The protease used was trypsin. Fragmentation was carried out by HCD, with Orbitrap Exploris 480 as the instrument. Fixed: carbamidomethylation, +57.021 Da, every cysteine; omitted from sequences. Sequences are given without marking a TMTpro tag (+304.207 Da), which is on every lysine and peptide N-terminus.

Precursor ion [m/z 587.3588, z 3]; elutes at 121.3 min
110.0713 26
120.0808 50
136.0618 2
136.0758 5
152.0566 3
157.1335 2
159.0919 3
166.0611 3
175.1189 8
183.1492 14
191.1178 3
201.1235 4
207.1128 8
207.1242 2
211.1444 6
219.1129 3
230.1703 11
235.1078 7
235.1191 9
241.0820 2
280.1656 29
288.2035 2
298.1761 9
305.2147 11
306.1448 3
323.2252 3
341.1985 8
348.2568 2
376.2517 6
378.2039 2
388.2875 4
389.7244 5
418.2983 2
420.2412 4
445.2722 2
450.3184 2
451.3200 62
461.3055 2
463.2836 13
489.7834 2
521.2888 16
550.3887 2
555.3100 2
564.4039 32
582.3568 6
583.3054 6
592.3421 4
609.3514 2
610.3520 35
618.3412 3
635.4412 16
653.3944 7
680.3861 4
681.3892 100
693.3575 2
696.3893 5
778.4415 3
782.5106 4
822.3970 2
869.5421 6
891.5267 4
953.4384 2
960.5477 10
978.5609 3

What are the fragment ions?
m/z 451.3200: y1 +K
m/z 564.4039: y2 +I
m/z 635.4412: y3 +A
m/z 782.5106: y4 +F
m/z 869.5421: y5 +S
m/z 376.2517: b1 +A
m/z 463.2836: b2 +S
m/z 610.3520: b3 +F
m/z 681.3892: b4 +A
m/z 778.4415: b5 +P
m/z 891.5267: b6 +I
m/z 978.5609: b7 +S
m/z 445.2722: b2-H2O
m/z 592.3421: b3-H2O
m/z 960.5477: b7-H2O
m/z 348.2568: a1
m/z 582.3568: a3
m/z 653.3944: a4
m/z 183.1492: internal PI-CO
m/z 191.1178: internal FA-CO
m/z 201.1235: internal IS
m/z 207.1128: internal SF-CO
m/z 211.1444: internal PI
m/z 219.1129: internal FA
m/z 235.1078: internal SF
m/z 280.1656: internal PIS-H2O
m/z 298.1761: internal PIS
m/z 306.1448: internal SFA
m/z 120.0808: imm. F
m/z 305.2147: whole tag

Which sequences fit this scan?
1) ASFAPISFAIK (confidence 0.99)

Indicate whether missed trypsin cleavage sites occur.
Missed sites: 0.

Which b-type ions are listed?
b1, b2, b3, b4, b5, b6 and b7.